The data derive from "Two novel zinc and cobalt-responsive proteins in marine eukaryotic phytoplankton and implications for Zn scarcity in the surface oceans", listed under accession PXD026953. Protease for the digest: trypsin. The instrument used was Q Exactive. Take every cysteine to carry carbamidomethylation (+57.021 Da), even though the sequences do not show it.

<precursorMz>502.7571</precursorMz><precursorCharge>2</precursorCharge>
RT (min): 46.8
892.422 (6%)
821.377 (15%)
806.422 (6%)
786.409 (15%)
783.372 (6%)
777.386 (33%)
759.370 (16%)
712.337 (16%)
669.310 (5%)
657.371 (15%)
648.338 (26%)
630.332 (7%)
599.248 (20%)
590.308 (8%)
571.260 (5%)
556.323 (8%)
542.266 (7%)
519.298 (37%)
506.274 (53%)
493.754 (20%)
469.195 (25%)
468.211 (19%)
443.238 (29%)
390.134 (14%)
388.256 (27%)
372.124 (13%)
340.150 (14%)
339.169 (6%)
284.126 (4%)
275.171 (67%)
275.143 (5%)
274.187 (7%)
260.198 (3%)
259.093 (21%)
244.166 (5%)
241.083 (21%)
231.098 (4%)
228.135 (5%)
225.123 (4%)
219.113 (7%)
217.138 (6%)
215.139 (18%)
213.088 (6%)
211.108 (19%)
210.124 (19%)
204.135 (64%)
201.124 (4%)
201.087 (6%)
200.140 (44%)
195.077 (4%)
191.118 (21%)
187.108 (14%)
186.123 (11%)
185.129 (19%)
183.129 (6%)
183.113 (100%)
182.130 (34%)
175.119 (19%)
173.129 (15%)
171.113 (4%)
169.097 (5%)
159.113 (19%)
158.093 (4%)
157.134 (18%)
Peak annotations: y3 = 275.171 | y2 = 204.135 | a2 = 200.140 | y5 = 519.298 | y7 = 777.386 | y4 = 388.256 | y6 = 648.338 | b4-NH3 = 469.195 | int(EE-H2O) = 241.083 | int(EE) = 259.093 | precursor-H2O 2+ = 493.754 | b5-H2O = 599.248 | b2-NH3 = 211.108 | int(LA) = 185.129 | b4-H2O = 468.211 | b2-H2O = 210.124 | int(LA-CO) = 157.134 | b6-H2O = 712.337 | y7-H2O = 759.370 | y2-NH3 = 187.108 | int(EEM) = 390.134 | b3-NH3 = 340.150 | int(EEM-H2O) = 372.124 | y2-H2O = 186.123 | y6-H2O = 630.332 | b7-H2O = 783.372 | b3-H2O = 339.169 | b2 = 228.135 | int(EE-CO) = 231.098
Candidates:
1) QVEEMLAGK (99%)
Calculated monoisotopic mass: 1003.5008 Da; Explained intensity: 57%; Bonds covered: 6 of 8; From protein: Synthase of ATP synthase (THAPSDRAFT_29359, B8C8L2); Order not fixed by the main ion series: Q1-V2, G8-K9